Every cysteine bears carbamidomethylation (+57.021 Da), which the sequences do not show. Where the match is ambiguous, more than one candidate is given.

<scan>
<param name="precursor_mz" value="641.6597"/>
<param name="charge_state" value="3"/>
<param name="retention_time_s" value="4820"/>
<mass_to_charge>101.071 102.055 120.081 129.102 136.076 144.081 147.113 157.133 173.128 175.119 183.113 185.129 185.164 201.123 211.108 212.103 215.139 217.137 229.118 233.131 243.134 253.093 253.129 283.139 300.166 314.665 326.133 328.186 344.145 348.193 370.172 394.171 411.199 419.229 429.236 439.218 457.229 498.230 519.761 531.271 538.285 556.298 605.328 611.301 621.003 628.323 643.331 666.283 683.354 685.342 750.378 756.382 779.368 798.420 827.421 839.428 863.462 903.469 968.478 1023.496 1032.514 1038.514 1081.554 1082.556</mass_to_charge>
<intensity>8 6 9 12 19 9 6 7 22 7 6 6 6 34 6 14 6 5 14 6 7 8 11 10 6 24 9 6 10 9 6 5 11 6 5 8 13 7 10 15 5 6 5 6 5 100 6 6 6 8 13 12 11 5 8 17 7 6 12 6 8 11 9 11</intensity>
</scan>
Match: EVDLVEISPNAQPPVCR
P(correct): 0.99
Runners-up: none close
Modified residues: only the fixed ones; Formula: C82H135N23O28S; Mass error: +0.3 ppm; Matched intensity: 57%; Bond coverage: 12 of 16; Measured neutral mass: 1921.957 Da; Order taken from the database: E1-V2, P9-N10, P14-C16
Fragment assignments:
imm(Q): 101.071
a1: 102.055
y1: 175.119
a2: 201.123
b2-H2O: 211.108
PN internal: 212.103
EI-CO internal: 215.139
b2: 229.118
EI internal: 243.134
PNA internal: 283.139
y5++: 314.665
b3-H2O: 326.133
VDL internal: 328.186
b3: 344.145
SPNA internal: 370.172
PNAQ internal: 411.199
a4: 429.236
b4-H2O: 439.218
b4: 457.229
y9++: 519.761
y4: 531.271
b5-H2O: 538.285
b5: 556.298
y5-NH3: 611.301
y5: 628.323
b6: 685.342
y6: 756.382
b7: 798.420
y7: 827.421
y9: 1038.514
Probable second peptide in the scan: DHGLENLIEGELRPGM(+15.99)K (3+, m/z 641.99): y1 147.113, b2 253.093, b6 666.283, b7 779.368, y8 903.469, y9 1032.514

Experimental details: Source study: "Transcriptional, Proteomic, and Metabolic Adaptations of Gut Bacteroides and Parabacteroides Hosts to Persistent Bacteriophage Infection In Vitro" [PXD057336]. Proteolysis: trypsin. MS/MS on Orbitrap Exploris 480, fragmentation by HCD.